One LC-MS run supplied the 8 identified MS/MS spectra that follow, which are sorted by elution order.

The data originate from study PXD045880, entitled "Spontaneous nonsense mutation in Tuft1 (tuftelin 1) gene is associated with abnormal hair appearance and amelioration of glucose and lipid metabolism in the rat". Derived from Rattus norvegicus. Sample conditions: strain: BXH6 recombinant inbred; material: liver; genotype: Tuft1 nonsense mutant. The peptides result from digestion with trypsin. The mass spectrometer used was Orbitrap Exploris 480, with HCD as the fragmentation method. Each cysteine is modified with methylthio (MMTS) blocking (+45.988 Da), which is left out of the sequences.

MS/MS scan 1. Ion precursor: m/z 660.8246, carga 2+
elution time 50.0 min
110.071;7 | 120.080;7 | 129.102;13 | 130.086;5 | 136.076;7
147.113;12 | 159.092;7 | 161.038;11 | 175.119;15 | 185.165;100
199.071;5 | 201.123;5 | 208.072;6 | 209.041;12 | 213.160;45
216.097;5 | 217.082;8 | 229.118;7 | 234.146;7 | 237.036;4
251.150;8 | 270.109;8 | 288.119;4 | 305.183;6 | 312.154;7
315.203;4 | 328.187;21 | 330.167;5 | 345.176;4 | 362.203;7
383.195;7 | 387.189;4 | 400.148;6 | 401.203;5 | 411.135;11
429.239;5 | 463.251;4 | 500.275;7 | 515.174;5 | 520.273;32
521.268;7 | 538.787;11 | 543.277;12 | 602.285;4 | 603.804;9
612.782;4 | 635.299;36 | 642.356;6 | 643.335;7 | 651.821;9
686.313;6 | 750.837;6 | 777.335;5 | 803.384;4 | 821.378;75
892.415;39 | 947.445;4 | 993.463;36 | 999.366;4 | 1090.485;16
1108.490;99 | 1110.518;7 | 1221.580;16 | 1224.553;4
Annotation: 129.102 (y1-18) | 130.086 (y1-17) | 147.113 (y1) | 159.092 (imm W) | 185.165 (a2) | 199.071 (internal DT-18) | 201.123 (internal LD-28) | 213.160 (b2) | 216.097 (internal QS) | 217.082 (internal DT) | 229.118 (internal LD) | 234.146 (y2) | 270.109 (internal DTA-18) | 288.119 (internal DTA) | 312.154 (internal LDT-18) | 328.187 (b3) | 330.167 (internal LDT) | 345.176 (y3-17) | 362.203 (y3) | 401.203 (internal LDTA) | 429.239 (b4) | 463.251 (y4) | 500.275 (b5) | 520.273 (y5) | 602.285 (y11-18(2+)) | 635.299 (y6) | 651.821 (precursor-18(2+)) | 821.378 (y7) | 892.415 (y8) | 993.463 (y9) | 1090.485 (y10-18) | 1108.490 (y10) | 1221.580 (y11)
Ranked matches: {"VLDTAWDGTQSK": 0.99}
Molecular formula: C57H89N15O21
Precursor mass error: -0.8 ppm
Explained intensity: 75%
Bond coverage: 11 of 11
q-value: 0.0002
Stretches of unproven order: none

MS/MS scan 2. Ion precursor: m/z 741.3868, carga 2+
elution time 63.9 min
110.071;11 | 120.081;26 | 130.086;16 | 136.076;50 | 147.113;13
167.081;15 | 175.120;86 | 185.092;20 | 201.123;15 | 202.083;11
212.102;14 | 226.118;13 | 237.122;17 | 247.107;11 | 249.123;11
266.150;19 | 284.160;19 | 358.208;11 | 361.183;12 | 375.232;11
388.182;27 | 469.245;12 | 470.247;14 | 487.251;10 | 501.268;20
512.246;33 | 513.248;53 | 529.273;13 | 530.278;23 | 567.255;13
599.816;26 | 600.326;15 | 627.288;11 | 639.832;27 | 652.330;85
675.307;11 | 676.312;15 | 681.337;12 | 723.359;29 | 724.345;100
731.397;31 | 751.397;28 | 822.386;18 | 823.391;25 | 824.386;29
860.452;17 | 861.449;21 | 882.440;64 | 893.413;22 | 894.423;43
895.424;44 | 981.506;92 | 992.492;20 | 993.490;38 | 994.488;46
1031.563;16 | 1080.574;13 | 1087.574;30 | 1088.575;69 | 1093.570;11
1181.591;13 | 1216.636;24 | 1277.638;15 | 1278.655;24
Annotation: 130.086 (y1-17) | 136.076 (imm Y) | 147.113 (y1) | 201.123 (b2) | 266.150 (internal VPS-18) | 284.160 (internal VPS) | 388.182 (internal SSNV) | 501.268 (b5) | 652.330 (y6) | 751.397 (y7) | 882.440 (y8) | 981.506 (y9) | 1080.574 (y10)
Ranked matches: {"ISSNVVMVPSAYSK": 0.99}
Molecular formula: C65H108N16O21S
Precursor mass error: -0.3 ppm
Explained intensity: 27%
Bond coverage: 7 of 13
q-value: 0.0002
Stretches of unproven order: I1-S2, S3-N4, P9-S13

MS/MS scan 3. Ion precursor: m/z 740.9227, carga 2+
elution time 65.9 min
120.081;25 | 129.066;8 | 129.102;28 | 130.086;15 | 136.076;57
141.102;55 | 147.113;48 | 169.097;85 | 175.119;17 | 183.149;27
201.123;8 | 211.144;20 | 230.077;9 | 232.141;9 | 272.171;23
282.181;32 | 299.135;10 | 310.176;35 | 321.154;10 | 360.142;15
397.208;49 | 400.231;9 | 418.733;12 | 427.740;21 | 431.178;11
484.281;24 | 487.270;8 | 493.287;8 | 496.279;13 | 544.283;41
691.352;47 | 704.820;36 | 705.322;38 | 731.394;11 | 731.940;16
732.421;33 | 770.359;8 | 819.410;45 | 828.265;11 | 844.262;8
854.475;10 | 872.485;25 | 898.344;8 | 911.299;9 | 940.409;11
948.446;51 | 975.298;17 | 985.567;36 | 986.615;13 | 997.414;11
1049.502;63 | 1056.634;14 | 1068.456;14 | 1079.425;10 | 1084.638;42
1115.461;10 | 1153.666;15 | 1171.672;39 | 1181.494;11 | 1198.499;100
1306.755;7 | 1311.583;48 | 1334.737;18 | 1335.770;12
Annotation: 129.102 (y1-18) | 130.086 (y1-17) | 136.076 (imm Y) | 147.113 (y1) | 310.176 (y2) | 397.208 (y3) | 427.740 (b8-18(2+)) | 484.281 (b9-18(2+)) | 493.287 (b9(2+)) | 496.279 (y4) | 854.475 (b8-18) | 872.485 (b8) | 985.567 (b9) | 1084.638 (b10) | 1153.666 (b11-18) | 1171.672 (b11) | 1334.737 (b12)
Ranked matches: {"RLESIATTLVSYK": 0.90}
Molecular formula: C66H113N17O21
Precursor mass error: +0.8 ppm
Explained intensity: 31%
Bond coverage: 5 of 12
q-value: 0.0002
Stretches of unproven order: R1-T8

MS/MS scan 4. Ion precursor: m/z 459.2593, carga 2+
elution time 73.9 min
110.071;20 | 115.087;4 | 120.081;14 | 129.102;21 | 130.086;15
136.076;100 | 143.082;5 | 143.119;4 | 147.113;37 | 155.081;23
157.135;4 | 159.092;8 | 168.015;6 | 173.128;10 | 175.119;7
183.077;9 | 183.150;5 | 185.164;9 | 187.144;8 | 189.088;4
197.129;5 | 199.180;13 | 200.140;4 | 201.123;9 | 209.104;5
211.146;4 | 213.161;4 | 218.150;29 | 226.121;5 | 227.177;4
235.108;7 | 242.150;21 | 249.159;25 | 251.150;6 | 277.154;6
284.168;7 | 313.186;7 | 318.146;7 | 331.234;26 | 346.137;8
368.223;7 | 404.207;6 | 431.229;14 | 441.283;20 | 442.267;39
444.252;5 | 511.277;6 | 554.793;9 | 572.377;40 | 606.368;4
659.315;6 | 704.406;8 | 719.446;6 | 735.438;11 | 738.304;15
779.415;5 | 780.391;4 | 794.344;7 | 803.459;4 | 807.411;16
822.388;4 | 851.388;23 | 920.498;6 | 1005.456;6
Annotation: 129.102 (y1-18) | 130.086 (y1-17) | 136.076 (imm Y) | 147.113 (y1) | 155.081 (a2) | 183.077 (b2) | 200.140 (y2-18) | 201.123 (y2-17) | 218.150 (y2) | 235.108 (internal AY) | 242.150 (internal IQ) | 249.159 (internal YI-28) | 277.154 (internal YI) | 313.186 (internal QLA) | 318.146 (a3) | 331.234 (y3) | 346.137 (b3) | 368.223 (y6(2+)) | 441.283 (y4-18) | 442.267 (y4-17) | 572.377 (y5) | 735.438 (y6)
Ranked matches: {"(pyro)-QAYIQLAK": 0.99}
Molecular formula: C43H68N10O12
Precursor mass error: +2.4 ppm
Explained intensity: 60%
Bond coverage: 5 of 7
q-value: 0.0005
Stretches of unproven order: Q1-A2, I4-Q5

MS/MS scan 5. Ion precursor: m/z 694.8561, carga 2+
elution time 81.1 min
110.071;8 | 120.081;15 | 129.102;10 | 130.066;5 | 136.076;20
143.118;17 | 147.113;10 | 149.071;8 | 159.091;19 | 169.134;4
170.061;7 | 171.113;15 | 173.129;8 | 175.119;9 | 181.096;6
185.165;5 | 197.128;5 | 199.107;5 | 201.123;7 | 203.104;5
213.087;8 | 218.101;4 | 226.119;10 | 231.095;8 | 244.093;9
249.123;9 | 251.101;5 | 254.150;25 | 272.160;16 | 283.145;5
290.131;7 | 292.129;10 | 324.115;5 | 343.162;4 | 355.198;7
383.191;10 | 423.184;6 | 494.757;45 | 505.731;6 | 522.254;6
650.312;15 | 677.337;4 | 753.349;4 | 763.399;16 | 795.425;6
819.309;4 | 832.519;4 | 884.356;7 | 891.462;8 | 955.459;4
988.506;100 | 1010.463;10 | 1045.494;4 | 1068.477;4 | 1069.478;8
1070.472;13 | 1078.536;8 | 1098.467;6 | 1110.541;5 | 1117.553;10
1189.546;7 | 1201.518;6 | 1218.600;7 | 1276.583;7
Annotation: 143.118 (a2) | 171.113 (b2) | 175.119 (y1) | 226.119 (internal PQ) | 254.150 (b3-18) | 272.160 (b3) | 324.115 (y2) | 383.191 (b4-18) | 423.184 (y3) | 494.757 (y8(2+)) | 522.254 (y4) | 650.312 (y5) | 763.399 (y6) | 891.462 (y7) | 988.506 (y8) | 1117.553 (y9) | 1218.600 (y10)
Ranked matches: {"GLTEPQIQVVCR": 0.99}
Molecular formula: C58H101N17O18S2
Precursor mass error: +1.8 ppm
Explained intensity: 48%
Bond coverage: 10 of 11
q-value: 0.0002
Stretches of unproven order: G1-L2

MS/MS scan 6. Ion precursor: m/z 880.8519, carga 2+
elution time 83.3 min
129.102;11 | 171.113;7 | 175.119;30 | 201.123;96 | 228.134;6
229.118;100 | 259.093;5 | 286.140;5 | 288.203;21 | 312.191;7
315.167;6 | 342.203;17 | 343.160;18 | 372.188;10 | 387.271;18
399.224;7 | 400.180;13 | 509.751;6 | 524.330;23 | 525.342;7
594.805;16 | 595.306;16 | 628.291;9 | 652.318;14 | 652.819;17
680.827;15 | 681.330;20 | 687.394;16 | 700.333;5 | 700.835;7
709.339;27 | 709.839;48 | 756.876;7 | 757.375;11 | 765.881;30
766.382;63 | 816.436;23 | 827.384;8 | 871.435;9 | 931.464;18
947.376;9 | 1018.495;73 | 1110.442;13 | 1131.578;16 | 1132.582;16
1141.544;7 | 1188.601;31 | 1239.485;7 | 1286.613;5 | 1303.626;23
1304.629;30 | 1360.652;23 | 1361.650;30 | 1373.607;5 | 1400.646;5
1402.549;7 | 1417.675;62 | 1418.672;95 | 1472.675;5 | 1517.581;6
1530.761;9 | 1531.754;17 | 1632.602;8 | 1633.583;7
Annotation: 175.119 (y1) | 288.203 (y2) | 947.376 (y7) | 1110.442 (y8) | 1239.485 (y9) | 1402.549 (y10) | 1517.581 (y11) | 1632.602 (y12)
Ranked matches: {"KDDYEYCMSEYLR": 0.90}
Molecular formula: C75H109N17O26S3
Precursor mass error: +0.0 ppm
Explained intensity: 8%
Bond coverage: 8 of 12
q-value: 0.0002
Stretches of unproven order: C7-Y11

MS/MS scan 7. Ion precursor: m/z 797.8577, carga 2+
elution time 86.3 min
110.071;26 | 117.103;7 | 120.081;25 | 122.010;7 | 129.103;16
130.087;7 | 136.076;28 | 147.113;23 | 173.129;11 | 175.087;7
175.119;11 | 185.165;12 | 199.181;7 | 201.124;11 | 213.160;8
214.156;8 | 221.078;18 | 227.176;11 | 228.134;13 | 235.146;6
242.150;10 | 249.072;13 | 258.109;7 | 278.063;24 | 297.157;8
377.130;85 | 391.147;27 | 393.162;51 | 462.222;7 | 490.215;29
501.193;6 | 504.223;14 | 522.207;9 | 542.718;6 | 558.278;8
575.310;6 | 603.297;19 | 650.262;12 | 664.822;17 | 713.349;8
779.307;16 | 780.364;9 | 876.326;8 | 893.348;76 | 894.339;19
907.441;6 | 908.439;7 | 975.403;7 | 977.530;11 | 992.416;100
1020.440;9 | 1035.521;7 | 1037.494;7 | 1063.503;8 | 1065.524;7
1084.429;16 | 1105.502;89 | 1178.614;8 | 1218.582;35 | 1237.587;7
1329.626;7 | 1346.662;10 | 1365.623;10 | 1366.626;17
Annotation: 129.103 (y1-18) | 130.087 (y1-17) | 147.113 (y1) | 185.165 (internal LV-28) | 199.181 (internal LL-28) | 213.160 (internal LV) | 214.156 (internal QL-28) | 221.078 (a2) | 227.176 (internal LL) | 242.150 (internal QL) | 249.072 (b2) | 258.109 (internal EQ) | 278.063 (internal CQ) | 377.130 (b3) | 391.147 (internal CQL) | 393.162 (y3) | 462.222 (a4) | 490.215 (b4) | 501.193 (internal NEQE) | 522.207 (y4) | 603.297 (b5) | 650.262 (y5) | 664.822 (y11-18(2+)) | 779.307 (y6) | 876.326 (y7-17) | 893.348 (y7) | 992.416 (y8) | 1105.502 (y9) | 1218.582 (y10) | 1329.626 (y11-17)
Ranked matches: {"VCQLLVNEQEPCK": 0.99}
Molecular formula: C65H111N17O21S4
Precursor mass error: -0.9 ppm
Explained intensity: 67%
Bond coverage: 10 of 12
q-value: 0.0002
Stretches of unproven order: V1-C2, P11-C12

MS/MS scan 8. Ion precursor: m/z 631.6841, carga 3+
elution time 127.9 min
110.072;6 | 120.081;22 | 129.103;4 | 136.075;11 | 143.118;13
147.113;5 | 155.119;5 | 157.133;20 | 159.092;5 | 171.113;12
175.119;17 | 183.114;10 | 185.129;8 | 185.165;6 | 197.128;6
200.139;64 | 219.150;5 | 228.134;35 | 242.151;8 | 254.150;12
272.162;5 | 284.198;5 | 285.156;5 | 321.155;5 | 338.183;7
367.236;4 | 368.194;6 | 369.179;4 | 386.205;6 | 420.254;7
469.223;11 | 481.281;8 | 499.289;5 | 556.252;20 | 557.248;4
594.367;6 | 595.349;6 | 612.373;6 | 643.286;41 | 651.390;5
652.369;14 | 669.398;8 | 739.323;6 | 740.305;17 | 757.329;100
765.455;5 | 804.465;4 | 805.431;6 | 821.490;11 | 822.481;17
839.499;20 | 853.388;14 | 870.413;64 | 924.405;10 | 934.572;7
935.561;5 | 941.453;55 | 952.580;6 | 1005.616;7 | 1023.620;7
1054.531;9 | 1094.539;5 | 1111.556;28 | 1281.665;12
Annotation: 136.075 (imm Y) | 143.118 (internal LG-28) | 157.133 (internal LA-28) | 171.113 (internal LG) | 175.119 (y1) | 185.129 (internal LA) | 200.139 (a2) | 228.134 (b2) | 242.151 (internal GLA) | 254.150 (internal LGT-18) | 272.162 (internal LGT) | 284.198 (internal LLG) | 285.156 (b3) | 321.155 (y2-17) | 338.183 (y2) | 368.194 (b4-18) | 369.179 (b4-17) | 386.205 (b4) | 469.223 (y3) | 481.281 (b5-18) | 499.289 (b5) | 556.252 (y4) | 594.367 (b6-18) | 595.349 (b6-17) | 612.373 (b6) | 643.286 (y5) | 652.369 (b7-17) | 669.398 (b7) | 739.323 (y6-18) | 740.305 (y6-17) | 757.329 (y6) | 765.455 (b8-17) | 821.490 (b9-18) | 822.481 (b9-17) | 839.499 (b9) | 853.388 (y7-17) | 870.413 (y7) | 934.572 (b10-18) | 935.561 (b10-17) | 941.453 (y8) | 952.580 (b10) | 1005.616 (b11-18) | 1023.620 (b11) | 1054.531 (y9) | 1094.539 (y10-17) | 1111.556 (y10) | 1281.665 (y12)
Ranked matches: {"NLGTLLGLGLALNSSMYR": 0.99}
Molecular formula: C83H141N23O25S
Precursor mass error: +6.1 ppm
Explained intensity: 87%
Bond coverage: 16 of 17
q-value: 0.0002
Stretches of unproven order: N1-L2